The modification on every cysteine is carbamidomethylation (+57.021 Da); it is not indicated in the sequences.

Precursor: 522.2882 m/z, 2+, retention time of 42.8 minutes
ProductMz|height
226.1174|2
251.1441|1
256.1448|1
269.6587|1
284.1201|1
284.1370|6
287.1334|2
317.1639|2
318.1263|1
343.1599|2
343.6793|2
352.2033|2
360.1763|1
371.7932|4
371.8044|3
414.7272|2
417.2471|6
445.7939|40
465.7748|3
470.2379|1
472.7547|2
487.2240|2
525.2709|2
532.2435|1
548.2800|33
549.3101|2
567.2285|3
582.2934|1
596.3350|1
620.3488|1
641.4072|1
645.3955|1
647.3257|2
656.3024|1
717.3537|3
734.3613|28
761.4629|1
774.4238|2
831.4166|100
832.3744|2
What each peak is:
256.1448  internal-PW-CO
284.1370  internal-PW
287.1334  y_2-NH3
318.1263  internal-WM
417.2471  y_3
472.7547  y_7++
548.2800  y_4
734.3613  y_5
831.4166  y_6
ID: VLPWMIER (near certain)
Modifications: none; Monoisotopic mass: 1042.5634 Da; Intensity explained: 66%; Bond coverage: 5 of 7; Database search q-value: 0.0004; Measured neutral mass: 1042.562 Da; Order not shown by the fragments: I6-R8

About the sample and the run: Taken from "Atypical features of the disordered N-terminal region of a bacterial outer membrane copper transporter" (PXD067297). The sample comes from Caulobacter vibrioides NA1000. Experimental condition: strain: NA1000; medium: PYE. Protease: trypsin. The mass spectrometer was timsTOF Pro.